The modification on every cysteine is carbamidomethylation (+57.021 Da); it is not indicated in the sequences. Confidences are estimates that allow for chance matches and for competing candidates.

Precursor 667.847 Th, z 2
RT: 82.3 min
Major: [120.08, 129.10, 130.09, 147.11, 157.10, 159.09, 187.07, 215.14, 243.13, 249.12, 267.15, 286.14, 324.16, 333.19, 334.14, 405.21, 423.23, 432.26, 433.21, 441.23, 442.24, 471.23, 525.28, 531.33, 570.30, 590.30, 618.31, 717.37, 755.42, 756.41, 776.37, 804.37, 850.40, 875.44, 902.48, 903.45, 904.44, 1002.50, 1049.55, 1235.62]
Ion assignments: 333.19 y2 | 902.48 y7 | 120.08 imm. F | 286.14 b3 | 755.42 y6 | 147.11 y1 | 157.10 b2 | 618.31 y10++ | 804.37 b7 | 1049.55 y8 | 1002.50 b9 | 432.26 y3 | 129.10 a2 | 159.09 imm. W | 1235.62 y10 | 130.09 y1-NH3 | 334.14 GEF internal | 525.28 y8++ | 187.07 GE internal | 471.23 FSHV internal | 423.23 SHVV internal | 531.33 y4 | 324.16 SHV internal | 405.21 a4 | 776.37 a7 | 433.21 b4
Potential peptides:
* VGEFFSHVVWK - firm
Theoretical neutral mass: 1333.6819 Da; Matched intensity: 69%; Bond coverage: 9 of 10; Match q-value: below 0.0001; Observed mass: 1333.679 Da

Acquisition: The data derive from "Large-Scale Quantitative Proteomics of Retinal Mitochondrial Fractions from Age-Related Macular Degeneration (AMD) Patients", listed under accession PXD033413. Sampled organism(s): Homo sapiens. The sample: material: retinal pigment epithelium, organelle-enriched fraction; clinical group: no AMD (Minnesota Grading System stage 1). Proteolysis: trypsin. Run on Orbitrap Fusion Lumos.